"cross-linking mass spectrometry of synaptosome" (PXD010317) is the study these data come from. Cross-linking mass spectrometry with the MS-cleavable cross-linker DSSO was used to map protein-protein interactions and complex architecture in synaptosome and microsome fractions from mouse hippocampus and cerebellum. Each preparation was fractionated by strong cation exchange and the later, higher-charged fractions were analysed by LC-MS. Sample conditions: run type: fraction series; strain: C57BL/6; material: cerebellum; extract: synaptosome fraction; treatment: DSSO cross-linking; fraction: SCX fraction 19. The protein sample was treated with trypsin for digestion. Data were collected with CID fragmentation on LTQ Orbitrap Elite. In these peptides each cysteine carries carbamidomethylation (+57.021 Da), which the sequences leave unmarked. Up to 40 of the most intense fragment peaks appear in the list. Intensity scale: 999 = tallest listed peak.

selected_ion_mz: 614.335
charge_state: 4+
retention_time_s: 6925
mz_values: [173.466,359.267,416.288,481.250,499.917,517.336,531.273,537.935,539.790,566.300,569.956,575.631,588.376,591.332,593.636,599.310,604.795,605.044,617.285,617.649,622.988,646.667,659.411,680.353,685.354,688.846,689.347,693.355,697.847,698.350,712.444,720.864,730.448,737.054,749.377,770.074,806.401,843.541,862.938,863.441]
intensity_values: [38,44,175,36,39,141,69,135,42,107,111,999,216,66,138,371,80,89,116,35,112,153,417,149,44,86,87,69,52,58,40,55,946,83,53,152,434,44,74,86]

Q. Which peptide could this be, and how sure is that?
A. KEQASHLGGAVFSGAGNIAAATGLVK
Reliability: secure, 99%

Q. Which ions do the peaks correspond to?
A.
359.267 → y3
416.288 → y4
517.336 → y5
588.376 → y6
659.411 → y7
730.448 → y8
843.541 → y9
539.790 → b11^2
685.354 → b14^2
720.864 → b15^2
749.377 → b16^2
499.917 → b16^3
806.401 → b17^2
537.935 → b17^3
862.938 → b18^2
575.631 → b18^3
599.310 → b19^3
622.988 → b20^3
646.667 → b21^3
680.353 → b22^3
737.054 → b24^3
770.074 → b25^3
712.444 → y8-H2O
481.250 → b10-H2O^2
531.273 → b11-NH3^2
863.441 → b18^2 13C

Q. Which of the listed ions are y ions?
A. y3, y4, y5, y6, y7, y8 and y9.